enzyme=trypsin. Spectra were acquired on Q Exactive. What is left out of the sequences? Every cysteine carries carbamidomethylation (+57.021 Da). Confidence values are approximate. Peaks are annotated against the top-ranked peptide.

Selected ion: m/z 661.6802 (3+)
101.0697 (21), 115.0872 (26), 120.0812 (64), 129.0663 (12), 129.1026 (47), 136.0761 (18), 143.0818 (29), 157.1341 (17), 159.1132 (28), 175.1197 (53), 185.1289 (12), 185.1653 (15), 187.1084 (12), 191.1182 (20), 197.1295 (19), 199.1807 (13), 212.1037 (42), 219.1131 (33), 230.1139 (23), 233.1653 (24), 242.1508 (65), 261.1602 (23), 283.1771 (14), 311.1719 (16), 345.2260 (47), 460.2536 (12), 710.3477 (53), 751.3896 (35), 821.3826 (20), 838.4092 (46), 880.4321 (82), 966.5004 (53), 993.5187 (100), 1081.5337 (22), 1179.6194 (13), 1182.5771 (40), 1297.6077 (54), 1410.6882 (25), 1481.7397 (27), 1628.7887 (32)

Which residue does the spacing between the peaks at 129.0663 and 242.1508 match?
The difference is 113.0845, which corresponds to leucine or isoleucine (L/I), residue mass 113.0841.

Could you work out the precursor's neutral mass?
1982.019 Da, i.e. (m/z − 1.00728) × 3.

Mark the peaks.
y1 +R	175.12
y3 +VA	345.23
y4 +D	460.25
y6 +SY	710.35
y7 +Q	838.41
y8 +K	966.50
y9 +D	1081.53
y10 +T	1182.58
y11 +D	1297.61
y12 +L	1410.69
y13 +A	1481.74
y14 +F	1628.79
b2 +GA	129.07
b3 +L	242.15
y7-NH3	821.38
a2	101.07
internal AL-CO	157.13
internal AL	185.13
internal FA-CO	191.12
internal FA	219.11
internal LF-CO	233.17
internal LF	261.16
imm F	120.08
imm Y	136.08

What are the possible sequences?
GALLFALDTDKQSYDVAR
Posterior probability: 99%
Apparently also in the isolation window: AASVIENYWIR (2+, m/z 661.35): b2 143.08, b3 230.11, y5 751.39, y6 880.43, y7 993.52, y9 1179.62